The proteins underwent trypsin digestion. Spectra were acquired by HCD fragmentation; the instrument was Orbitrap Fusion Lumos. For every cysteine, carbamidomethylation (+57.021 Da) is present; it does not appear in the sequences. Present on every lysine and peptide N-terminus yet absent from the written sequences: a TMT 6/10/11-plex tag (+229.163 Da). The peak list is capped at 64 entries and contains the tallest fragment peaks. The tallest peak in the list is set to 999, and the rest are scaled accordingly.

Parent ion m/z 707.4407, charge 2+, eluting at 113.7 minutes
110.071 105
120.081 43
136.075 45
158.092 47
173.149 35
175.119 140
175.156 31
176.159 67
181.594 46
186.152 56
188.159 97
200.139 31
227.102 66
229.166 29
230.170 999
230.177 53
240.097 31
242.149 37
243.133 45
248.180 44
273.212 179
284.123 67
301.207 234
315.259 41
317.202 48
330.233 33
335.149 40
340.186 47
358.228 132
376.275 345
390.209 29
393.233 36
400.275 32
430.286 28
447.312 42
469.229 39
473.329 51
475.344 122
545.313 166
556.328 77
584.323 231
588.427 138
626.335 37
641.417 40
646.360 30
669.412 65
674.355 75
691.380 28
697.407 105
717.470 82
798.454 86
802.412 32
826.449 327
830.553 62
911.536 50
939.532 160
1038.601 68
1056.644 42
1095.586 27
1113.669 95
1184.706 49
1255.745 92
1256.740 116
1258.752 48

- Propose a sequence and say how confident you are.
  AGPELELVK 99%

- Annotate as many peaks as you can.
  * 376.275 = y1
* 475.344 = y2
* 588.427 = y3
* 717.470 = y4
* 830.553 = y5
* 1056.644 = y7
* 1113.669 = y8
* 301.207 = b1
* 358.228 = b2
* 584.323 = b4
* 697.407 = b5
* 826.449 = b6
* 939.532 = b7
* 1038.601 = b8
* 273.212 = a1
* 330.233 = a2
* 556.328 = a4
* 669.412 = a5
* 798.454 = a6
* 911.536 = a7
* 284.123 = int(GPE)
* 340.186 = int(PEL)
* 469.229 = int(PELE)
* 230.170 = intact tag

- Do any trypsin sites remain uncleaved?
  No missed sites.